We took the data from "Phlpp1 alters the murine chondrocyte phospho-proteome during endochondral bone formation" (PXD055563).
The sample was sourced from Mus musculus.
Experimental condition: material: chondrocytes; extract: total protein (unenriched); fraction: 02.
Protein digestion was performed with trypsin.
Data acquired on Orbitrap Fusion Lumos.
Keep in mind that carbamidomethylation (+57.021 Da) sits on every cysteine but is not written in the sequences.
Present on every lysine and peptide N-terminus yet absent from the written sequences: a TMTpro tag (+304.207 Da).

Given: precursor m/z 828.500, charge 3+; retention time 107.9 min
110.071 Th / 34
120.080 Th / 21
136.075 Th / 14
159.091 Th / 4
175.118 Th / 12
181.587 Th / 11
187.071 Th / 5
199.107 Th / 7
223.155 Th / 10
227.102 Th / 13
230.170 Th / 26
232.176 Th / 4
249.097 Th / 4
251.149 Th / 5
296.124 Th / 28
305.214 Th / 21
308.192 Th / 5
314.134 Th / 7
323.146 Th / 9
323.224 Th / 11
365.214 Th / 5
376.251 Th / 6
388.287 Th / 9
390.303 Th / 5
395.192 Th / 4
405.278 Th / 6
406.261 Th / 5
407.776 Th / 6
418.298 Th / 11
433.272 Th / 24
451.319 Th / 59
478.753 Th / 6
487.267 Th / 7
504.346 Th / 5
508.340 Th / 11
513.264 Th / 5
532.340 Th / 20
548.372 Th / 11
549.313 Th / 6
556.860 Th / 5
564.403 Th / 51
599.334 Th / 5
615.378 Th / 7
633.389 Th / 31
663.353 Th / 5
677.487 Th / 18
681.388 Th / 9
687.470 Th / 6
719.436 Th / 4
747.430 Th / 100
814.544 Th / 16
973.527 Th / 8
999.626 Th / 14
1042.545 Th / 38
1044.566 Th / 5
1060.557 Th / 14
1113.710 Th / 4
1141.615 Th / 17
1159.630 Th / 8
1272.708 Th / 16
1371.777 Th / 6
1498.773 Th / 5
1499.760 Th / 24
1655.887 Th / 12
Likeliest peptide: QVTNPESVLVIGQHILK, near certain, 99%
Molecular formula: C100[13C]14H193N25[15N]4O31
Theoretical neutral mass: 2482.4768 Da
Share of listed intensity explained: 68%
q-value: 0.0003
Source protein: Tyrosine--tRNA ligase, mitochondrial (Yars2, Q8BYL4)
Position in protein: 435-451
Species: Mus musculus
Measured neutral mass: 2482.478 Da
Order not shown by the fragments: P5-E6, G12-Q13
Marked peaks: 747.430 b4+, 451.319 y1+, 564.403 y2+, 1042.545 b7-H2O+, 110.071 immonium H, 633.389 b3+, 296.124 internal-PES-H2O, 433.272 b1+, 305.214 tag ion, 532.340 b2+, 677.487 y3+, 1141.615 b8-H2O+, 814.544 y4+, 1272.708 b9+, 999.626 y6+, 1060.557 b7+, 227.102 internal-PE, 223.155 internal-HI-CO, 323.146 internal-GQH, 1159.630 b8+, 973.527 b6+, 199.107 internal-PE-CO, 314.134 internal-PES, 615.378 b3-H2O+, 407.776 y4++, 1371.777 b10+, 405.278 a1+, 504.346 a2+, 251.149 internal-HI, 556.860 y7++, 719.436 a4+